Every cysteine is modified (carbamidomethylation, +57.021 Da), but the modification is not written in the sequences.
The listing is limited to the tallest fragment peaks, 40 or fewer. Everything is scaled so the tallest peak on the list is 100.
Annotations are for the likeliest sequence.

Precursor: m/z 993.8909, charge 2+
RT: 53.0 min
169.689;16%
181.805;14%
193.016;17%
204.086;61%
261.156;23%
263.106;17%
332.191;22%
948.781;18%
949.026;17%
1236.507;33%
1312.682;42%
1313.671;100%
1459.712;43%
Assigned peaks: y2 = 261.156, b2 = 263.106, y3 = 332.191, y11 = 1236.507
Peptide: DFDQNMNDSCEDALANK (90%)
Modifications: only the fixed ones
Calculated monoisotopic mass: 1985.7731 Da
Precursor error: -3.0 ppm
Cleavages seen: 4 of 16
Protein: Centrosomal protein of 170 kDa protein B (CEP170B, Q9Y4F5)
Position in protein: 1405-1421
Organism: Homo sapiens

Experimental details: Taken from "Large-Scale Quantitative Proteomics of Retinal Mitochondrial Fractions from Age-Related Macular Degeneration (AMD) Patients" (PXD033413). Sample from Homo sapiens. Sample details: material: retinal pigment epithelium, organelle-enriched fraction; clinical group: no AMD (Minnesota Grading System stage 1). For digestion, trypsin was used. The instrument in this experiment was Orbitrap Fusion Lumos.